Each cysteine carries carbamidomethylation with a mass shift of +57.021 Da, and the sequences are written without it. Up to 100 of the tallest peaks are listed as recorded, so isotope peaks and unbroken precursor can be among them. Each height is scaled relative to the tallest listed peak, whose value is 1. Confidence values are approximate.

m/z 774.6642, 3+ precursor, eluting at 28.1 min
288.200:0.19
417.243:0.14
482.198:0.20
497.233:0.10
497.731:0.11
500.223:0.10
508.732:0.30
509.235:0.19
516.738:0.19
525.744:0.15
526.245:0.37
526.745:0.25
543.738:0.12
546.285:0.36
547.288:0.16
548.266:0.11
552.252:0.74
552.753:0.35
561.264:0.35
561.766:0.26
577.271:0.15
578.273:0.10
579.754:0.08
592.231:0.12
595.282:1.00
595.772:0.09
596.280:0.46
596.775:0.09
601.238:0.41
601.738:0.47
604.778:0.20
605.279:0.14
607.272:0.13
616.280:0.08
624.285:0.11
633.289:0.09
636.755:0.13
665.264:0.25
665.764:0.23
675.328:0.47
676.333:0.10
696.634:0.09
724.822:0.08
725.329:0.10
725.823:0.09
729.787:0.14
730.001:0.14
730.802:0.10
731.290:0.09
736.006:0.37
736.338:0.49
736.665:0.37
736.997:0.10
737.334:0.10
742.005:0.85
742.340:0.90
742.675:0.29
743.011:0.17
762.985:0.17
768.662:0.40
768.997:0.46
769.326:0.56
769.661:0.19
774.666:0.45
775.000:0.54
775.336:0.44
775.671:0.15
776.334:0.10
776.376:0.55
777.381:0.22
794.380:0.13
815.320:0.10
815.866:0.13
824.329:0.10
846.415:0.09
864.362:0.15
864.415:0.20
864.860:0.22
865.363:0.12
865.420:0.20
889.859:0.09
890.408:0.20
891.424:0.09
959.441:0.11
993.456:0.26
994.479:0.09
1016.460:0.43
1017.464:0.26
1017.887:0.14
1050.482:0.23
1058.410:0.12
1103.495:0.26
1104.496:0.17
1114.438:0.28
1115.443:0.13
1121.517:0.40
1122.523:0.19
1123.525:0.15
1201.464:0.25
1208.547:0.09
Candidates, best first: {"ESQHIPTAEGASGS[+79.9663]NTEEEIR": 0.99}
Mods: phosphorylation on S14 | Chemical formula: C90H145N28O42P | Precursor mass error: -4.3 ppm | Intensity explained: 83% | From protein: KN motif and ankyrin repeat domain-containing protein 2 (KANK2, Q63ZY3) | Residues the ladder does not order: E1-H4, P6-A8, I20-R21
What each peak is:
595.282: b5+
742.340: prec-H3PO4+++ isotope
742.005: prec-H3PO4+++
552.252: b11-H2O++
769.326: prec-H2O+++ 2nd isotope
776.376: y6+
775.000: prec+++ isotope
601.738: y10++ isotope
675.328: y5+
768.997: prec-H2O+++ isotope
596.280: b5+ isotope
774.666: prec+++
775.336: prec+++ 2nd isotope
1016.460: y9-H3PO4+
601.238: y10++
1121.517: b11+
768.662: prec-H2O+++
546.285: y4+
561.264: b11++
552.753: b11-H2O++ isotope
508.732: y9-H3PO4++
742.675: prec-H3PO4+++ 2nd isotope
1114.438: y9+
993.456: b9+
1103.495: b11-H2O+
561.766: b11++ isotope
1017.464: y9-H3PO4+ isotope
665.264: y12++
1201.464: y10+
665.764: y12++ isotope
1050.482: b10+
777.381: y6+ isotope
864.860: y16++ isotope
482.198: b4+
604.778: b12++
890.408: y7+
864.415: b8+
865.420: b8+ isotope
769.661: prec-H2O+++ 3rd isotope
516.738: b10-H2O++
288.200: y2+
509.235: y9-H3PO4++ isotope
1122.523: b11+ isotope
743.011: prec-H3PO4+++ 3rd isotope
1104.496: b11-H2O+ isotope
547.288: y4+ isotope
525.744: b10++
577.271: b5-H2O+
1123.525: b11+ 2nd isotope
775.671: prec+++ 3rd isotope
864.362: y16++
605.279: b12++ isotope
1017.887: b19++
417.243: y3+
729.787: y13++
636.755: y11++
1115.443: y9+ isotope
592.231: y10-H2O++
865.363: y16++ 2nd isotope
959.441: y8-H3PO4+
497.731: b9++ isotope
624.285: b13-H2O++
497.233: b9++
824.329: b16++
725.329: b15-H3PO4++ isotope
815.320: b16-H2O++
676.333: y5+ isotope
578.273: b5-H2O+ isotope
1208.547: b12+
846.415: b8-H2O+
633.289: b13++
595.772: b12-H2O++
724.822: b15-H3PO4++
616.280: y12-H3PO4++

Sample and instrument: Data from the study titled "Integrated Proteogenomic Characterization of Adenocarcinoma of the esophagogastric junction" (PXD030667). Species sampled: Homo sapiens. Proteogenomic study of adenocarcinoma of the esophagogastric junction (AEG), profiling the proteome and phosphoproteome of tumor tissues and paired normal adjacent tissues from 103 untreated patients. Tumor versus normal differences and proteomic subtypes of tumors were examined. Peptides were produced with trypsin as the protease. What were the spectra measured on? autoflex.